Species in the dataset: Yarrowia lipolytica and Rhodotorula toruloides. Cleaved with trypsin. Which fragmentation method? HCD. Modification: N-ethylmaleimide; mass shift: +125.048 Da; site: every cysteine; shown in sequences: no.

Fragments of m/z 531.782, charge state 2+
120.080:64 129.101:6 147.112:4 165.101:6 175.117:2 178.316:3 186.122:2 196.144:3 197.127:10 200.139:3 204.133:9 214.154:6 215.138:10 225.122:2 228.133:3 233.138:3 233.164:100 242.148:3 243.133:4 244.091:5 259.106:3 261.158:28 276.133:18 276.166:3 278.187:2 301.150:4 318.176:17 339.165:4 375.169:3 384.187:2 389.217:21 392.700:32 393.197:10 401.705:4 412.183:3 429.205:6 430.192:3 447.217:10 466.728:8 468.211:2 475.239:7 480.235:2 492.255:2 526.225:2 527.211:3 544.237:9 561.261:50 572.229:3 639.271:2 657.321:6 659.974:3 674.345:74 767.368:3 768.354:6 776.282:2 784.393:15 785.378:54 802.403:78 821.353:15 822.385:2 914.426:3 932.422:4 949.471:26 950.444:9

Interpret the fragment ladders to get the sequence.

Precursor record: m/z 531.782 | charge 2+ | neutral mass 1061.549 Da.

In the y series, reading runs from the C-terminus and begins at water plus a proton (19.018):
y1 147.112: +128.094 = K
y2 204.133: +57.021 = G
y3 318.176: +114.043 = N
y4 447.217: +129.041 = E
y5 561.261: +114.044 = N
y6 674.345: +113.084 = L/I
y7 802.403: +128.058 = Q
y8 949.471: +147.068 = F
Interval from the last y ion to the full peptide (MH+): 113.09 = L/I

The b series is read from the N-terminus and starts from a proton (1.007):
b2 261.158: +260.151 = possibly F + L/I (order not shown)
b3 389.217: +128.059 = Q

The match is LFQINENGK (calculated mass 1061.551 Da). The steps do not tell L from I, so the letters chosen there are not shown by the ladders.

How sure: secure
Marked peaks: 120.080 [imm. F] | 129.101 [y1-H2O] | 147.112 [y1] | 186.122 [y2-H2O] | 200.139 [int IN-CO] | 204.133 [y2] | 214.154 [int QI-CO] | 228.133 [int IN] | 233.164 [a2] | 242.148 [int QI] | 244.091 [int NE] | 261.158 [b2] | 276.133 [int FQ] | 301.150 [y3-NH3] | 318.176 [y3] | 389.217 [b3] | 392.700 [y7-H2O^2] | 401.705 [y7^2] | 429.205 [y4-H2O] | 430.192 [y4-NH3] | 447.217 [y4] | 466.728 [y8-NH3^2] | 475.239 [y8^2] | 544.237 [y5-NH3] | 561.261 [y5] | 657.321 [y6-NH3] | 674.345 [y6] | 784.393 [y7-H2O] | 785.378 [y7-NH3] | 802.403 [y7] | 949.471 [y8]